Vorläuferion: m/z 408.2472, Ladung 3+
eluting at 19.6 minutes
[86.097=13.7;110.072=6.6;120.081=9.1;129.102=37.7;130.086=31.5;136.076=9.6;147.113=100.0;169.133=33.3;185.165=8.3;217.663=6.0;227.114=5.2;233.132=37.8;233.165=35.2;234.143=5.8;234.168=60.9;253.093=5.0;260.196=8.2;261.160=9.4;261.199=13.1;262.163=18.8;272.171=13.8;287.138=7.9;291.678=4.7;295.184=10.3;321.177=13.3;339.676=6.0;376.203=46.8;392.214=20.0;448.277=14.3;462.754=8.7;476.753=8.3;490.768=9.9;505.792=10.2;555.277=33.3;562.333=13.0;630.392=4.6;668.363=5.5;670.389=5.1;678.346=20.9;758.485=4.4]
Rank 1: VLDHKDRVLK (99%)
Molecular formula: C54H95N17O15 | Error: +0.3 ppm | Share of listed intensity explained: 35% | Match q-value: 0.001 | Protein match: Histone deacetylase complex subunit SAP130 (Sap130, Q8BIH0) | Position in protein: 1028-1037 | Protein's organism: Mus musculus | Neutral mass: 1221.720 Da | Order not fixed by the main ion series: D6-V8
Fragment assignments:
ion	m/z
immonium L/I	86.097
immonium H	110.072
y1-H2O	129.102
y1-NH3	130.086
y1	147.113
a2	185.165
y2	260.196
y7++	448.277
y8++	505.792
y9++	562.333
y5	630.392
y6	758.485

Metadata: Taxonomy: Mus musculus. Experimental condition: strain: NRAS-mutated mouse melanoma cells; material: cultured melanoma cells; medium: HAM F-12 with 10% fetal bovine serum; extract: anti-ARAF immunoprecipitation, on-bead tryptic digest. The proteins underwent trypsin digestion. Fragmentation by HCD; spectra measured on Q Exactive HF-X.